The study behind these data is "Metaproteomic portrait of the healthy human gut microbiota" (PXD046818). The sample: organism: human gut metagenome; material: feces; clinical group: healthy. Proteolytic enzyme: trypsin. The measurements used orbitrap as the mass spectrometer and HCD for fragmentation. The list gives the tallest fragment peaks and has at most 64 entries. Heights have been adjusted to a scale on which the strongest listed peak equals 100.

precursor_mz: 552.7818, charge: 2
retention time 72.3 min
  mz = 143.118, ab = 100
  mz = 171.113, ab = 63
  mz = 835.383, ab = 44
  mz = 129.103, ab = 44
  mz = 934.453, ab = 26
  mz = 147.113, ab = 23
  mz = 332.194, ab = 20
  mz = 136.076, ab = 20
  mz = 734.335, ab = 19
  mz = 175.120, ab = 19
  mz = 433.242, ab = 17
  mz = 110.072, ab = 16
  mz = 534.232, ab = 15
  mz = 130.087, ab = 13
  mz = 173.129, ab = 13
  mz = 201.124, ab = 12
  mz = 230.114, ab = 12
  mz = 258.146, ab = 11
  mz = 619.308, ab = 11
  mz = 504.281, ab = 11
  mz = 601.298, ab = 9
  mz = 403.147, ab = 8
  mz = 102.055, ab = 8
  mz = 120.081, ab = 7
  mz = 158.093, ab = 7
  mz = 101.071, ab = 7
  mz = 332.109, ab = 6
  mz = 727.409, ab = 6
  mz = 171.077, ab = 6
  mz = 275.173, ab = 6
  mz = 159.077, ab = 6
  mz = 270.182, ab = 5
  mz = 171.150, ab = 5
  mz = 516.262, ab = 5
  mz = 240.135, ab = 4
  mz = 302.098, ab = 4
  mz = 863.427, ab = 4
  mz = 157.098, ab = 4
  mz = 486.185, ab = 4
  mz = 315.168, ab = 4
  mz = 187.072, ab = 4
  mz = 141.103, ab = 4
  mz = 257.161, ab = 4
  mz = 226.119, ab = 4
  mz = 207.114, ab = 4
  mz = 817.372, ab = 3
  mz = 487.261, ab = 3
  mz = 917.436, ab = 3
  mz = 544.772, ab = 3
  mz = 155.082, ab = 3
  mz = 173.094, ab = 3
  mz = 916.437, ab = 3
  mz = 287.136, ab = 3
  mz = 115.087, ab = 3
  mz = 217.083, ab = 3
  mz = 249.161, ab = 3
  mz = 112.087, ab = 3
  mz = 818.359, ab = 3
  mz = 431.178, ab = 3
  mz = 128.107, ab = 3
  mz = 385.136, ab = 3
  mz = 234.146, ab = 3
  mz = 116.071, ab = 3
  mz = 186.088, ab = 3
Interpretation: AVVTDDATGQK (prob. 0.99)
Monoisotopic mass: 1103.5459 Da; Mass error: +2.9 ppm; Matched intensity: 77%; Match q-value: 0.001; Neutral mass: 1103.549 Da; Specificity: one end was not made by the enzyme; Stretches of unproven order: A1-V2
Assignments: 147.113 = y1, 275.173 = y2, 332.194 = y3, 433.242 = y4, 504.281 = y5, 619.308 = y6, 734.335 = y7, 835.383 = y8, 934.453 = y9, 171.113 = b2, 270.182 = b3, 129.103 = y1-H2O, 130.087 = y1-NH3, 257.161 = y2-H2O, 258.146 = y2-NH3, 315.168 = y3-NH3, 601.298 = y6-H2O, 817.372 = y8-H2O, 818.359 = y8-NH3, 916.437 = y9-H2O, 143.118 = a2, 155.082 = int AT-H2O, 158.093 = int GQ-CO, 159.077 = int TG, 173.094 = int AT, 173.129 = int VT-CO, 186.088 = int GQ, 187.072 = int DA, 201.124 = int VT, 217.083 = int TD, 230.114 = int ATG, 287.136 = int TGQ, 302.098 = int DDA, 332.109 = int TDD, 403.147 = int TDDA, 431.178 = int VTDD, 101.071 = Imm-Q, 917.436 = y9-H2O iso1